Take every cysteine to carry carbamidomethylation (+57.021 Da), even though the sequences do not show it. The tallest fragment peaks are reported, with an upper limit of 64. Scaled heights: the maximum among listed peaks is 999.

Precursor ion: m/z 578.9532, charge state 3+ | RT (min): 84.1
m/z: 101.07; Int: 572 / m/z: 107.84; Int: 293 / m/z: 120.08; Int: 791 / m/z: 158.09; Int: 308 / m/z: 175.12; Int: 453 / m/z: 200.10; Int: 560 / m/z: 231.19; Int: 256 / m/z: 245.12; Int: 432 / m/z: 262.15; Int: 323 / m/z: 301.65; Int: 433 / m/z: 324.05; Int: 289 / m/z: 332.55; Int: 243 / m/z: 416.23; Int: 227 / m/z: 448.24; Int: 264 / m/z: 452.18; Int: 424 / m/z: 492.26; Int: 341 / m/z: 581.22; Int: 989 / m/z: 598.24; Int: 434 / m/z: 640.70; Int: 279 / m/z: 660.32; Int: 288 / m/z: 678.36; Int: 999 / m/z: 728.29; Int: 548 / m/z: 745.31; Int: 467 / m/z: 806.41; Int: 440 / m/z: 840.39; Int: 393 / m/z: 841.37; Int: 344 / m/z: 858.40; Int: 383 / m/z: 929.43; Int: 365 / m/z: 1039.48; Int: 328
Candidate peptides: no peptide assigned
Precursor neutral mass: 1733.838 Da

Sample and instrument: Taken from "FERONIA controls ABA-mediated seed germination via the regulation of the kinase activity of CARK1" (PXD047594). The analysed material came from Arabidopsis thaliana. IP pull-down proteins on beads denatured in GdmCl, filter-aided trypsin digestion (10 kDa), C18 stage-tip desalting; nanoLC C18 90 min gradient on Q Exactive HF-X, positive DDA top-20 HCD. Sample details: material: immunoprecipitated protein; extract: immunoprecipitation, tryptic digest. Protease: trypsin. Method used for fragmentation: HCD.